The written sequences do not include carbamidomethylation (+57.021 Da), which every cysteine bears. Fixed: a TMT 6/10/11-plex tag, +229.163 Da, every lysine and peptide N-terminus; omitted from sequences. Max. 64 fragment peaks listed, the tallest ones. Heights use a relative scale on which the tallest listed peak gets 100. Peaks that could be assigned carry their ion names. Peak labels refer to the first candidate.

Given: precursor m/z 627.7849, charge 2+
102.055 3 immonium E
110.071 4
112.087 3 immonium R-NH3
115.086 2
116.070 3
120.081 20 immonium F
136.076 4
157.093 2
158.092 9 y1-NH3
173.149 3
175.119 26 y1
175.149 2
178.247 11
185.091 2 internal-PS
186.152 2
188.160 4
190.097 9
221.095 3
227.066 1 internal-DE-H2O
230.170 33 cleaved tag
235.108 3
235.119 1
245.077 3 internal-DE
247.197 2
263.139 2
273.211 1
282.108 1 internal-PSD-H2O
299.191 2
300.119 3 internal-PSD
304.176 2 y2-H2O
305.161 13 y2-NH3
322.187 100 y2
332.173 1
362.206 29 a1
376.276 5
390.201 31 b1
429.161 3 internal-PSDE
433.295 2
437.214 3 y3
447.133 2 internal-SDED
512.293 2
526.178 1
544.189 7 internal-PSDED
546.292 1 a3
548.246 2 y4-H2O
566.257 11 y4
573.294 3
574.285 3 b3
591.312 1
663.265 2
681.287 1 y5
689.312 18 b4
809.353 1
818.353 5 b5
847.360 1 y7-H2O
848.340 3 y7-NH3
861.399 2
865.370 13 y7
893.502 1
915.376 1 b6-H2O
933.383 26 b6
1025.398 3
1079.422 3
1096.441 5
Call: CPSDEDFR - 99%
PTMs: only the fixed ones | Calculated monoisotopic mass: 1253.5549 Da | Matched intensity: 80% | Protein: RNA-binding protein 12B (RBM12B, Q8IXT5) | Residues: 837-844 | Taxon: Homo sapiens | Neutral mass: 1253.555 Da | Stretches of unproven order: P2-S3

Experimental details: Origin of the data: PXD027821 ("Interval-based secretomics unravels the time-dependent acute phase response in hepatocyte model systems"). Sample organism: Homo sapiens. Sample conditions: material: secretome (cell culture supernatant). The enzyme used for digestion was trypsin. The mass spectrometer used for acquisition was Q Exactive.